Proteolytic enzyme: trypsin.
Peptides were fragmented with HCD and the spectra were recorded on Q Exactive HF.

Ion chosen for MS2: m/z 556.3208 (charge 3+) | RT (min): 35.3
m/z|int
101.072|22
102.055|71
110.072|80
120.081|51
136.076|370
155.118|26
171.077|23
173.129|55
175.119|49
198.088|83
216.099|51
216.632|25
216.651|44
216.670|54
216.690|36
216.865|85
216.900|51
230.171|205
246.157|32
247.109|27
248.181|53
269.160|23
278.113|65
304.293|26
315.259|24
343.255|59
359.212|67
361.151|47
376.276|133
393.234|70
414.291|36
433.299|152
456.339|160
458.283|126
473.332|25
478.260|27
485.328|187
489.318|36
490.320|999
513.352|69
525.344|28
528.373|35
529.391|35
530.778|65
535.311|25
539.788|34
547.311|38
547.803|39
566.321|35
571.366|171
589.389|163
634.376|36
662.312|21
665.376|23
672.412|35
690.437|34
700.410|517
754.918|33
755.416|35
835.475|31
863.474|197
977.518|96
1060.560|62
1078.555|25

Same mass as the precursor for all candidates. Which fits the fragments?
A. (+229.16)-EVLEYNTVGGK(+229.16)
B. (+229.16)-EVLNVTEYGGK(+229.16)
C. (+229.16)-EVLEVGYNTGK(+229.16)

(+229.16)-EVLEYNTVGGK(+229.16), listed as A.

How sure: very strong, 99%
Peak identities: E immonium 102.055 | Y immonium 136.076 | NT-H2O internal 198.088 | NT internal 216.099 | cleaved tag 230.171 | YN internal 278.113 | b1 359.212 | y1 376.276 | y2 433.299 | b2 458.283 | y3 490.320 | y8-H2O^2 539.788 | b3 571.366 | y4 589.389 | a4 672.412 | y5 690.437 | b4 700.410 | a5 835.475 | b5 863.474 | b6 977.518 | b7-H2O 1060.560